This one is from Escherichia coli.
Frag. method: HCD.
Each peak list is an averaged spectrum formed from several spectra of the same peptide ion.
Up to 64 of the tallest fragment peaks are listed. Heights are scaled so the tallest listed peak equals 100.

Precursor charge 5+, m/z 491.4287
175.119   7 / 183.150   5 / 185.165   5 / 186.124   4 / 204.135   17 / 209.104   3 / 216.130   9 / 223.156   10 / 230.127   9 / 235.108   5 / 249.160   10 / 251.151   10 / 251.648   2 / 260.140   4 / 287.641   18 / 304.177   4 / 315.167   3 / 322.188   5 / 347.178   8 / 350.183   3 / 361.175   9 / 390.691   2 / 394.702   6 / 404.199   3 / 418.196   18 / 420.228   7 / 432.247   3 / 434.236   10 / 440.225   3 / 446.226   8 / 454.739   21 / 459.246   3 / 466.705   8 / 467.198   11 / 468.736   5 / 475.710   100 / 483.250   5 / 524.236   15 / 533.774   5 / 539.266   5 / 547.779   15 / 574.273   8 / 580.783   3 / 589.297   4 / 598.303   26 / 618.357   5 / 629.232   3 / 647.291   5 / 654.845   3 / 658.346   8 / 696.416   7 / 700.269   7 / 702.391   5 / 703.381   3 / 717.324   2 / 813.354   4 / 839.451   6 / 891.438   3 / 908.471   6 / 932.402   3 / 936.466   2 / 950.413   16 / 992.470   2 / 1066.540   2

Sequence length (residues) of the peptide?
20 residues in total.

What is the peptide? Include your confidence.
HIAHDFNDPLTWS[+79.9663]HNRVEGK
Confidence: 0.98

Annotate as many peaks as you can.
b8 2+ 475.710
y10-H3PO4 2+ 598.303
y8-H3PO4 2+ 454.739
b5 2+ 287.641
b7 2+ 418.196
y2 204.135
b8 950.413
b9 2+ 524.236
y9-H3PO4 2+ 547.779
b8-NH3 2+ 467.198
b2 251.151
a2 223.156
b4 2+ 230.127
b6 2+ 361.175
b8-H2O 2+ 466.705
b5 574.273
y7 2+ 420.228
y7 839.451
y8-H3PO4 908.471
y6 702.391
b3 322.188
y10 2+ 647.291
b3-H2O 304.177
y2-H2O 186.124
b4 459.246
internal-AH 209.104
y15-H3PO4 2+ 891.438
y3-H2O 315.167
y4 432.247
b8-H2O 932.402
b10 2+ 580.783
y11-H3PO4 2+ 654.845

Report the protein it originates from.
Chaperone protein HtpG (htpG, P0A6Z3), residues 252 to 271.